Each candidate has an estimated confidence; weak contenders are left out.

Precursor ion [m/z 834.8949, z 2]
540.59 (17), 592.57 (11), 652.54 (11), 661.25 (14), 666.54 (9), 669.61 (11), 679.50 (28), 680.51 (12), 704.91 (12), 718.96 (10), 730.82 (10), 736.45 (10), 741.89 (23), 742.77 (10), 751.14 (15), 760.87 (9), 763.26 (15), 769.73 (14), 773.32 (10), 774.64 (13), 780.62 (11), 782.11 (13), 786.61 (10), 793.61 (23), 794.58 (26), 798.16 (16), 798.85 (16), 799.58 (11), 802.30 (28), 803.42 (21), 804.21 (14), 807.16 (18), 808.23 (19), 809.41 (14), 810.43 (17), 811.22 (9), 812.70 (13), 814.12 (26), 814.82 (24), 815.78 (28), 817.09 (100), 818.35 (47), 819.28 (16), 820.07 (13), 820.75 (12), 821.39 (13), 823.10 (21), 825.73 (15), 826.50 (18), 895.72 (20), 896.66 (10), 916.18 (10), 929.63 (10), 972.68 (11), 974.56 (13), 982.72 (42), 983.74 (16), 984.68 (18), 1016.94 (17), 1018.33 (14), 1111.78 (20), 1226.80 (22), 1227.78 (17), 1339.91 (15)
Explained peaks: y10 (982.72) | y7 (679.50) | y12 (1226.80) | y9 (895.72) | y11 (1111.78) | b5-H2O (540.59) | y12 isotope (1227.78) | y10 isotope (983.74) | y13 (1339.91) | b7 (774.64) | y7 isotope (680.51) | y6 (592.57) | b6-H2O (669.61) | b9-H2O (972.68) | y9 isotope (896.66)
Best match: ESLLDESSESSSASLK [0.99]
Modifications: none
Precursor error: +0.9 ppm
Share of listed intensity explained: 23%
Observed mass: 1667.775 Da
Order not fixed by the main ion series: E1-L3, S8-E9, S11-K16

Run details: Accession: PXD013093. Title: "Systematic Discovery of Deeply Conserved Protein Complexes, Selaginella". The origin of the sample is Selaginella moellendorffii. Conditions of this sample: run type: fraction series; material: green tissue; extract: native protein extract, size exclusion chromatography; fraction: SEC fraction 12. Digestion protease: trypsin. MS instrument: Orbitrap Fusion Lumos. Fragments were measured at unit resolution, so match them within 0.5 m/z.